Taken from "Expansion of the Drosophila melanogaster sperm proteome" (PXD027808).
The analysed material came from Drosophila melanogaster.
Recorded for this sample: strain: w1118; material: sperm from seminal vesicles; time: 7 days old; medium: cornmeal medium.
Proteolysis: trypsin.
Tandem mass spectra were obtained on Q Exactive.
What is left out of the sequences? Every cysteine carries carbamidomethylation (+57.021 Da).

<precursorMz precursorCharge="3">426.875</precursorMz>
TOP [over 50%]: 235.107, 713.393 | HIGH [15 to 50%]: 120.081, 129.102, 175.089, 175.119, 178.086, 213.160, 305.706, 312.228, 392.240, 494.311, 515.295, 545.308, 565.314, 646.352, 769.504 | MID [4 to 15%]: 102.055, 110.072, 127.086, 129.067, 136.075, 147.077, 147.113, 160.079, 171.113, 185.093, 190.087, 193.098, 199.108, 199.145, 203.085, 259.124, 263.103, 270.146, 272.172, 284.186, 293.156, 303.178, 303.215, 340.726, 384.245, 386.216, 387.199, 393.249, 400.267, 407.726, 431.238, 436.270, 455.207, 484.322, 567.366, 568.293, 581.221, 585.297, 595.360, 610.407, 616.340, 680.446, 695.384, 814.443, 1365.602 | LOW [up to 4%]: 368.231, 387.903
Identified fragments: y1 +K = 147.113, y2 +R = 303.215, y4 +PD = 515.295, y5 +T = 616.340, y6 +P = 713.393, y7 +T = 814.443, y7++ = 407.726, b2 +DF = 263.103, y1-H2O = 129.102, y6-H2O = 695.384, a2 = 235.107, imm. F = 120.081
Candidates, best first:
- DFAMTPTPDRK	confident
Modifications: none
Formula: C55H87N15O18S
Theoretical neutral mass: 1277.6074 Da
Intensity explained: 37%
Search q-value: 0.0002
Protein match: Dynein heavy chain at 62B (Dhc62B, Q7KVA7)
Location: 1629-1639
Precursor neutral mass: 1277.603 Da